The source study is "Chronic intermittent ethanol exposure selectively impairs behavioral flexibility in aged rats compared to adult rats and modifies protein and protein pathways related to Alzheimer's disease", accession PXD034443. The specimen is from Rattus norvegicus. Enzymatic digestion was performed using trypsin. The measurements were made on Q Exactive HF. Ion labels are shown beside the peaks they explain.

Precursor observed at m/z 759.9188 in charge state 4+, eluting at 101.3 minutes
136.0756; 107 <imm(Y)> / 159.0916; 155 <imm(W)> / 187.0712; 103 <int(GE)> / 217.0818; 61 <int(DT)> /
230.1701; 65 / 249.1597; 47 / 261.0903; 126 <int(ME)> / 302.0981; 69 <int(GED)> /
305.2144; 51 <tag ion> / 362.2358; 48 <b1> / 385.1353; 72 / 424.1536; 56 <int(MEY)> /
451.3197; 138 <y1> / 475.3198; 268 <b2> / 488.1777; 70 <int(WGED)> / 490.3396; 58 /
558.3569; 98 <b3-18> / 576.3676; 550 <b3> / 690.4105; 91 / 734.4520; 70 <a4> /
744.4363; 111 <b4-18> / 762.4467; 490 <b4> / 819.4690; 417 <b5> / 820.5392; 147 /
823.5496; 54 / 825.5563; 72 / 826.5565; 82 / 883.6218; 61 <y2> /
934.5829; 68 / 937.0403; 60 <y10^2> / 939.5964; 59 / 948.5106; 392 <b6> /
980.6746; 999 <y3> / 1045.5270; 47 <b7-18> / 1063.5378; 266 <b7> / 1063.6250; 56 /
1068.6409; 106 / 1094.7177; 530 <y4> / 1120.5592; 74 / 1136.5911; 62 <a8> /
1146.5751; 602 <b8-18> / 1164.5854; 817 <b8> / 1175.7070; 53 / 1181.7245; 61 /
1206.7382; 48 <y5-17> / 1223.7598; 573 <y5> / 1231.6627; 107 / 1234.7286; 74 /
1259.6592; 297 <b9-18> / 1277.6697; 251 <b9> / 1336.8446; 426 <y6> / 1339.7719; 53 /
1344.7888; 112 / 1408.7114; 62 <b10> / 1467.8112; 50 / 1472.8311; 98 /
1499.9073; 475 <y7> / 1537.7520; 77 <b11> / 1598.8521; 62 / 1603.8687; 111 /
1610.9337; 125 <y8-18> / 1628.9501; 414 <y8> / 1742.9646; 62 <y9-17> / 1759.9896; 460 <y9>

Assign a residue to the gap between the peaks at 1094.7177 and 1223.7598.
Observed 129.0421, residue mass 129.0426, matched to glutamate (E).

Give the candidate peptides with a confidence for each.
(tmtpro)-GITWGEDTLMEYLENPK(tmtpro)K(tmtpro)
Conf.: secure

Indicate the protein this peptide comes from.
Cytochrome c, somatic (Cycs, P62898), residues 57 to 74 (other genes whose proteins hold it: 1).

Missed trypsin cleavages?
The enzyme failed to cut after K17, giving a count of 1.